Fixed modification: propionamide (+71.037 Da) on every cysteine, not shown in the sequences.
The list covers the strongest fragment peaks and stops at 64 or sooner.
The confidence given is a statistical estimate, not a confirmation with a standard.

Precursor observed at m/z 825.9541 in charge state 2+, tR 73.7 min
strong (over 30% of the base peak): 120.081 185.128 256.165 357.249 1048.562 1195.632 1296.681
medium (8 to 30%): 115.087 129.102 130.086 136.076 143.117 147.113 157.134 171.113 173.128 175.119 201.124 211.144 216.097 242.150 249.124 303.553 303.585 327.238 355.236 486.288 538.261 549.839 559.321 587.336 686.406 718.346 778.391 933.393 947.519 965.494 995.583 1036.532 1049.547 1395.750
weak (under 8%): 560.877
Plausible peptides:
* ALAVTFTNFVTEPLK (prob. 90%)
Modified residues: none
Chemical formula: C78H123N17O22
Intensity explained: 76%
Bonds covered: 11 of 14
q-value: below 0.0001
Protein match: Chloride channel CLIC-like protein 1 (CLCC1, Q1LZF8)
Position in protein: 299-313
Protein's organism: Bos taurus
Measured neutral mass: 1649.894 Da
Peak identities: 120.081 -> immonium F, 129.102 -> y1-H2O, 130.086 -> y1-NH3, 143.117 -> internal AV-CO, 147.113 -> y1, 157.134 -> a2, 171.113 -> internal AV, 173.128 -> internal VT-CO, 185.128 -> b2, 201.124 -> internal VT, 211.144 -> internal PL, 216.097 -> internal TN, 249.124 -> internal TF, 256.165 -> b3, 327.238 -> a4, 355.236 -> b4, 357.249 -> y3, 486.288 -> y4, 587.336 -> y5, 686.406 -> y6, 947.519 -> y8, 1048.562 -> y9, 1195.632 -> y10, 1296.681 -> y11, 1395.750 -> y12

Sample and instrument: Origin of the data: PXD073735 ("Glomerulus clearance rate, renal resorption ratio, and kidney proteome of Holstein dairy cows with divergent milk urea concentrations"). This sample is of Bos taurus origin. The sample: strain: German Holstein; material: kidney cortex and medulla; medium: total mixed ration, 15% crude protein. Digestion enzyme: trypsin. The peptides were measured on Q Exactive HF.